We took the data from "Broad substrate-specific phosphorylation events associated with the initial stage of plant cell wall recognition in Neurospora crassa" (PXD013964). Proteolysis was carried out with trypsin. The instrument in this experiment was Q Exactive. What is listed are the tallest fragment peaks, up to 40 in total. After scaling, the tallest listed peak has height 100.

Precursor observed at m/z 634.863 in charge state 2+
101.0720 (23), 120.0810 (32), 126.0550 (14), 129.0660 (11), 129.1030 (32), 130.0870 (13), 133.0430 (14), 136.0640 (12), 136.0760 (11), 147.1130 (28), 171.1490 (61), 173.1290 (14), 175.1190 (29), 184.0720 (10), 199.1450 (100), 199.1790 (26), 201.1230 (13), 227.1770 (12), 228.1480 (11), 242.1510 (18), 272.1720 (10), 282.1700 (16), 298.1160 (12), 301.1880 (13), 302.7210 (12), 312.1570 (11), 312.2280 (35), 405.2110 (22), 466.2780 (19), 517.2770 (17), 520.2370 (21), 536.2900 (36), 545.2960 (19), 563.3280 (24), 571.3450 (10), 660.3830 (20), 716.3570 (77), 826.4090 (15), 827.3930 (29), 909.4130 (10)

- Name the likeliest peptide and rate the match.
  VVIIQPVDNGSK
Chance of being right: 0.99

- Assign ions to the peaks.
  y1: 147.11
y4: 405.21
y5: 520.24
y7: 716.36
b2: 199.15
b3: 312.23
y1-H2O: 129.10
y1-NH3: 130.09
y8-H2O: 826.41
y8-NH3: 827.39
a2: 171.15
internal II-CO: 199.18
internal II: 227.18
internal IQ: 242.15
internal PVD: 312.16
immonium Q: 101.07